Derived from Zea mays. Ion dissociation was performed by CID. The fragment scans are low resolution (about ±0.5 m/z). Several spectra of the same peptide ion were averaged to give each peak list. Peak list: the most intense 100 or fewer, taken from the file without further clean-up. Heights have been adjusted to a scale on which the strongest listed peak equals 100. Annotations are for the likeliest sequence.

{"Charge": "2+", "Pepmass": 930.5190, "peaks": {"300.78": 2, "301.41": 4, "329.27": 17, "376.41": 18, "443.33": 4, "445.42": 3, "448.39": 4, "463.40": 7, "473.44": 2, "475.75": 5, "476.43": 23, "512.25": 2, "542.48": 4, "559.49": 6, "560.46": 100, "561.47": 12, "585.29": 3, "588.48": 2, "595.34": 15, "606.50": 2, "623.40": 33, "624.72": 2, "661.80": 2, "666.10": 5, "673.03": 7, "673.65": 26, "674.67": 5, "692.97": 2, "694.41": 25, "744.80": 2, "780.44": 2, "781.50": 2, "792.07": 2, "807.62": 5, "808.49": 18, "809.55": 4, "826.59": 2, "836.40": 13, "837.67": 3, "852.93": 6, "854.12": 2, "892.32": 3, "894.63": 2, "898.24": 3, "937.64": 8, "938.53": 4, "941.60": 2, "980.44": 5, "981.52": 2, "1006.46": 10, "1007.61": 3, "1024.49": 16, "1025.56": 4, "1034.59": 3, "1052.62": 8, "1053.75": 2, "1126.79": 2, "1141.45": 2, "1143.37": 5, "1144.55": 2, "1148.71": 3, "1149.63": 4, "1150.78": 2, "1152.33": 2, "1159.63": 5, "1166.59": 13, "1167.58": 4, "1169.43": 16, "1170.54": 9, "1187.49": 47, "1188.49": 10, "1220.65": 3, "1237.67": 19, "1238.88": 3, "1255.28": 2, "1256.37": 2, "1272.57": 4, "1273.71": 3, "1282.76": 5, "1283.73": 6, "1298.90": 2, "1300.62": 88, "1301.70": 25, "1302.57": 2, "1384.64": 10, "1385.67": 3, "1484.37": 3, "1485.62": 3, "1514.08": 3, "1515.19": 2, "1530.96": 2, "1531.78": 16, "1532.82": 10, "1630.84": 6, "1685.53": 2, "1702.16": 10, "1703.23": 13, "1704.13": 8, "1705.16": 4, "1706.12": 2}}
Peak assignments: y1 +K[TMT6plex] = 376.41, y2 +S = 463.40, y3 +P = 560.46, y4 +L = 673.65, y5 +Y = 836.40, y6 +T = 937.64, y7 +D = 1052.62, y8 +N = 1166.59, y9 +A = 1237.67, y10 +F = 1384.64, y11 +F = 1531.78, b1 +[TMT6plex]-V = 329.27, b2 +F = 476.43, b3 +F = 623.40, b4 +A = 694.41, b5 +N = 808.49, b7 +DT = 1024.49, b8 +Y = 1187.49, b9 +L = 1300.62, y2-H2O = 445.42, y3-H2O = 542.48, y7-H2O = 1034.59, y8-H2O = 1148.71, y8-NH3 = 1149.63, y9-NH3 = 1220.65, b7-H2O = 1006.46, b8-H2O = 1169.43, b9-H2O = 1282.76, b9-NH3 = 1283.73, a2 = 448.39, a3 = 595.34, a5 = 780.44, a8 = 1159.63, y3 iso1 = 561.47, y4 iso1 = 674.67, b5 iso1 = 809.55, y6 iso1 = 938.53, b7 iso1 = 1025.56, y7 iso1 = 1053.75, y8-NH3 iso1 = 1150.78, y8 iso1 = 1167.58, b8 iso1 = 1188.49, b9 iso1 = 1301.70, y10 iso1 = 1385.67, y11 iso1 = 1532.82
Candidates, best first: {"[TMT6plex]-VFFANDTYLPSK[TMT6plex]": 0.99}
PTMs: a TMT 6/10/11-plex tag on the N-terminus and a TMT 6/10/11-plex tag on K12 | Formula: C83[13C]8H136N16[15N]2O23 | Cleavages seen: 11 of 11 | Stretches of unproven order: none